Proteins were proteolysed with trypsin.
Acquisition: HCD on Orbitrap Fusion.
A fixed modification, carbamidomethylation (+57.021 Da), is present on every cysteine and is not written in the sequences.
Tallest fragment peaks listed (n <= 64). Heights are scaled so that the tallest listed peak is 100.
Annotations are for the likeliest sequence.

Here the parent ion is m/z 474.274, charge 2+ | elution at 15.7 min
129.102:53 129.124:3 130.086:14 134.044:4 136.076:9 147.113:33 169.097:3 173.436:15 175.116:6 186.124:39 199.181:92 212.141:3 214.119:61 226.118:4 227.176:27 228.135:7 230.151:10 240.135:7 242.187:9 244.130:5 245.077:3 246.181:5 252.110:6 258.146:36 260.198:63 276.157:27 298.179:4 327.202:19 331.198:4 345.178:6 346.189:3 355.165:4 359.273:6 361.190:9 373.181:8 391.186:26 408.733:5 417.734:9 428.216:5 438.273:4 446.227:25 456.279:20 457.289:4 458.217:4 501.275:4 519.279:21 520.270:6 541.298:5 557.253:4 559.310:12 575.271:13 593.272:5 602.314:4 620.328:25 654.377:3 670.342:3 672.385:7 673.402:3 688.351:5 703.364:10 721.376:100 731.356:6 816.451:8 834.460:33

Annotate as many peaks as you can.
147.113 (y1 +K), 276.157 (y2 +E), 391.186 (y3 +D), 519.279 (y4 +K), 620.328 (y5 +T), 721.376 (y6 +T), 361.190 (y6^2), 834.460 (y7 +L), 417.734 (y7^2), 227.176 (b2 +IL), 129.102 (y1-18), 130.086 (y1-17), 258.146 (y2-18), 602.314 (y5-18), 703.364 (y6-18), 816.451 (y7-18), 408.733 (y7-18^2), 199.181 (a2), 212.141 (int TK-18), 230.151 (int TK), 244.130 (int KD), 245.077 (int DE), 331.198 (int TTK), 345.178 (int TKD), 446.227 (int TTKD)

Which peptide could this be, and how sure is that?
- ILTTKDEK | 0.99